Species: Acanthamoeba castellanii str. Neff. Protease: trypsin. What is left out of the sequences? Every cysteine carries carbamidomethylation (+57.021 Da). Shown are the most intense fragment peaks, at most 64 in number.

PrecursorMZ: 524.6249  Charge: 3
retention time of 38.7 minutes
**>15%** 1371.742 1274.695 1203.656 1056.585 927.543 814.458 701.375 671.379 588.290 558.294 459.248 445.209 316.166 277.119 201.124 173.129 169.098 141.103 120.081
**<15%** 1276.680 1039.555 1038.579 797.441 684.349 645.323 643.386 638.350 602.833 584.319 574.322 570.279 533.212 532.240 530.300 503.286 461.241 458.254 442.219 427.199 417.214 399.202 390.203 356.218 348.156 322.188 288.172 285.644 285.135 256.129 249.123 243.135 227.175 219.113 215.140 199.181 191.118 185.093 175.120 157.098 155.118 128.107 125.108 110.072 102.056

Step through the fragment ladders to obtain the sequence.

The precursor ion at m/z 524.6249 carries charge 3+, so its neutral mass is 1570.853 Da.

y series, read from the C-terminus, starting from water plus a proton (19.018):
y1 175.120: +156.102 = R
y2 322.188: +147.068 = F
y3 459.248: +137.060 = H
y4 588.290: +129.042 = E
y5 701.375: +113.085 = L/I
y6 814.458: +113.083 = L/I
y7 927.543: +113.085 = L/I
y8 1056.585: +129.042 = E
y9 1203.656: +147.071 = F
y10 1274.695: +71.039 = A
y11 1371.742: +97.047 = P
From the last y ion to the intact peptide (MH+): 200.12 = possibly L/I + S, or T + V

Series: b; read from: N-terminus; start: a proton (1.007):
b2 201.124: +200.117 = possibly L/I + S, or T + V
b(n) 645.323: +444.199 = a stretch of undetermined residues

So far the sequence reads <200.117>PAFELLLEHFR, with masses in place of the unread parts. Each L may be isoleucine.

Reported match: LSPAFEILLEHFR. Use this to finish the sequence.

The gap of 200.117 is LS, calculated 200.116.
The peptide's calculated mass is 1570.851 Da.

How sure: very strong
Peak labels: y6 (814.458); y5 (701.375); y7 (927.543); y11 (1371.742); y9 (1203.656); y4 (588.290); y8 (1056.585); y3 (459.248); y10 (1274.695); internal PAFE (445.209); internal PA (169.098); a2 (173.129); internal PA-CO (141.103); internal PAFEI (558.294); b2 (201.124); internal FE (277.119); internal PAFEIL (671.379); imm(F) (120.081); internal PAF (316.166); y2 (322.188); internal AFE (348.156); internal AF (219.113); internal FEI (390.203); internal AF-CO (191.118); y1 (175.120); y8-H2O (1038.579); internal FE-CO (249.123); internal AFEI (461.241); y4-H2O (570.279); internal SPA (256.129); internal SP (185.093); imm(H) (110.072); imm(E) (102.056); internal EI (243.135); internal SP-CO (157.098); internal IL-CO (199.181); y3-NH3 (442.219); internal EI-CO (215.140); internal FEIL (503.286); internal IL (227.175); y4-H2O 2+ (285.644); y5-NH3 (684.349); b6 (645.323); y8-NH3 (1039.555); internal EIL (356.218); internal HF (285.135)